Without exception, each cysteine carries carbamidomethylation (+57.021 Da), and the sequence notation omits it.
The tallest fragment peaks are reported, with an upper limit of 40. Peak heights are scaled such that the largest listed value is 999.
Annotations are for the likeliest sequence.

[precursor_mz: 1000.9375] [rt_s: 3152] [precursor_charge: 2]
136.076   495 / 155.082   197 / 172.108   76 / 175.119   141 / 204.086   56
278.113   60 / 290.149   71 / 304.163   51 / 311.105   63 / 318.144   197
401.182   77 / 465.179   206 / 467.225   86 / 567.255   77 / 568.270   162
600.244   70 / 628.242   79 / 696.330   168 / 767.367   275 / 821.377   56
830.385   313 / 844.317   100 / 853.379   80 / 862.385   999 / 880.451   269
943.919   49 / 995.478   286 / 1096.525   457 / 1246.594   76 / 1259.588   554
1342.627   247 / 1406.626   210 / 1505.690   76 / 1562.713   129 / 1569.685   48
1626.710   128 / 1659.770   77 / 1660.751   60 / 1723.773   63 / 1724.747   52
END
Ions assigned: y1 +R (175.12); y2 +E (304.16); y3 +Y (467.23); y4 +T (568.27); y5 +Q (696.33); y6 +A (767.37); y7 +L (880.45); y8 +D (995.48); y9 +T (1096.53); y10 +Y (1259.59); y11 +M(+15.99) (1406.63); y12 +Y (1569.69); y13 +G (1626.71); y14 +P (1723.77); y14++ (862.39); y15++ +Y (943.92); b3 +GGY (278.11); y11-CH4SO (1342.63); y12-CH4SO (1505.69); y13-CH4SO (1562.71); y14-CH4SO (1659.77); y14-CH4SO++ (830.39); y14-H2O++ (853.38); internal PG (155.08); internal YM(+15.99) (311.11); internal GYP (318.14); internal PGYM(+15.99) (465.18); internal PGYM(+15.99)Y (628.24); imm Y (136.08)
ID: GGYPGYM(+15.99)YTDLAQTYER - firm, 99%
Calculated mass: 1999.8622 Da
Precursor mass error: -0.9 ppm
Matched intensity: 89%
Backbone bonds with an ion: 15 of 16
Neutral mass: 1999.860 Da
Order not fixed by the main ion series: none

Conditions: The sample: organism: Metallosphaera javensis and Candidatus Micrarchaeota ARM-1; material: whole cells; treatment: co-culture with symbiont ARM-1. Digestion protease: trypsin. MS/MS on Orbitrap Exploris 480, fragmentation by HCD.